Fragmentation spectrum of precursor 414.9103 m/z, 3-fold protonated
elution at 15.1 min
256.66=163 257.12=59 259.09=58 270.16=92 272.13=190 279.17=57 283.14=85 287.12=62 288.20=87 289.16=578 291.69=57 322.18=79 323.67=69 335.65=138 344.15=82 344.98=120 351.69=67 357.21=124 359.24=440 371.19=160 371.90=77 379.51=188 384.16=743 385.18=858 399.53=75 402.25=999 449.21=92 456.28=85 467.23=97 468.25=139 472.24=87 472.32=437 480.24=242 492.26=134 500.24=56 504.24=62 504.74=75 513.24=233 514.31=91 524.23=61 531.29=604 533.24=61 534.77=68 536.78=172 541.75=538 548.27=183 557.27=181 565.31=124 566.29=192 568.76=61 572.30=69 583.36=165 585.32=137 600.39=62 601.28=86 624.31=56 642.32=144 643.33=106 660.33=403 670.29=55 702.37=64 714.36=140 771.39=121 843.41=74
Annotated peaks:
359.24  y(3) +IAR
472.32  y(4) +L
600.39  y(5) +Q
514.31  y(9)^2
572.30  b(5)
643.33  b(6) +A
322.18  b(6)^2
771.39  b(7) +Q
583.36  y(5)-NH3
Top candidate: SQKVEAQLIAR
Estimated confidence: fairly high, 90%
Could also be: -
Theoretical neutral mass: 1241.7092 Da
Mass error: -0.1 ppm
Organism: Myxococcus xanthus
Precursor neutral mass: 1241.709 Da
Residues whose order the peaks leave open: S1-Q2, K3-E5, I9-R11
Probably co-isolated: LKDVEEELNR (3+, m/z 415.55): y(2) 289.16, b(3) 357.21, y(3) 402.25, b(4) 456.28, y(4) 531.29, y(5) 660.33, b(6) 714.36, b(7) 843.41

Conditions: The sample was prepared from Myxococcus xanthus DK 1622. The sample: strain: DK1622 background; material: cells. Protease: trypsin. MS/MS on Orbitrap Exploris 480, fragmentation by HCD.